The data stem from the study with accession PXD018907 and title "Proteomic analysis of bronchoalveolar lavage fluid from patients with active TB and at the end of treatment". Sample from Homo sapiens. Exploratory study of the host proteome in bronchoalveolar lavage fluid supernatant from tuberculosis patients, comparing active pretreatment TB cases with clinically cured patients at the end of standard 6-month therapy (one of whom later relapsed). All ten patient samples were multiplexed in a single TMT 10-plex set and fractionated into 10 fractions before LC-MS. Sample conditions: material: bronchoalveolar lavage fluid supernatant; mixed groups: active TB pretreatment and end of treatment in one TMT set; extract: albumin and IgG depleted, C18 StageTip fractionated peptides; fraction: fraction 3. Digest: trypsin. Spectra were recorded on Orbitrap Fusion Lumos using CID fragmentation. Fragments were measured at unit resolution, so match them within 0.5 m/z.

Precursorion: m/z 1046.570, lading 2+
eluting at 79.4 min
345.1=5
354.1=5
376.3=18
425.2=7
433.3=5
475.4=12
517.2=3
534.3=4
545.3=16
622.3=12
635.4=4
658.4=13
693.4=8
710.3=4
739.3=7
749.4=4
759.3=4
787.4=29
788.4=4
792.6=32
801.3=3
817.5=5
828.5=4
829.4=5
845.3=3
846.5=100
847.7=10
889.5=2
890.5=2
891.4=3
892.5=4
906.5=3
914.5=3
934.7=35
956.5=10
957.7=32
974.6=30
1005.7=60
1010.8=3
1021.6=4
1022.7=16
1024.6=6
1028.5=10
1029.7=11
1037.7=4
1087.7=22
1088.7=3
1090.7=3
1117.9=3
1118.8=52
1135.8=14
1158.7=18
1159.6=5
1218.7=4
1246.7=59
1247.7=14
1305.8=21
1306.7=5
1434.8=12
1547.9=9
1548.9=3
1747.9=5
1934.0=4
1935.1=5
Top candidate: (+229.16)-DAELEFAIQPNTTGK(+229.16)
How sure: almost certain
Mods: a TMT 6/10/11-plex tag on the N-terminus and a TMT 6/10/11-plex tag on K15 | Elemental formula: C87[13C]8H152N20[15N]2O30 | Share of listed intensity explained: 72% | Bonds covered: 13 of 14 | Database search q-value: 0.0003 | Residues whose order the peaks leave open: A2-E3
Fragment annotation: 376.3 (y1+), 433.3 (y2+), 534.3 (y3+), 635.4 (y4+), 749.4 (y5+), 846.5 (y6+), 974.6 (y7+), 1087.7 (y8+), 1158.7 (y9+), 1305.8 (y10+), 1434.8 (y11+), 1547.9 (y12+), 1747.9 (y14+), 345.1 (b1+), 545.3 (b3+), 658.4 (b4+), 787.4 (b5+), 934.7 (b6+), 1005.7 (b7+), 1118.8 (b8+), 1246.7 (b9+), 828.5 (y6-H2O+), 829.4 (y6-NH3+), 956.5 (y7-H2O+), 759.3 (a5+), 906.5 (a6+), 1090.7 (a8+), 1218.7 (a9+), 1037.7 (prec-H2O++), 788.4 (b5+ isotope), 1088.7 (y8+ isotope), 1159.6 (y9+ isotope), 1247.7 (b9+ isotope), 1306.7 (y10+ isotope), 1548.9 (y12+ isotope)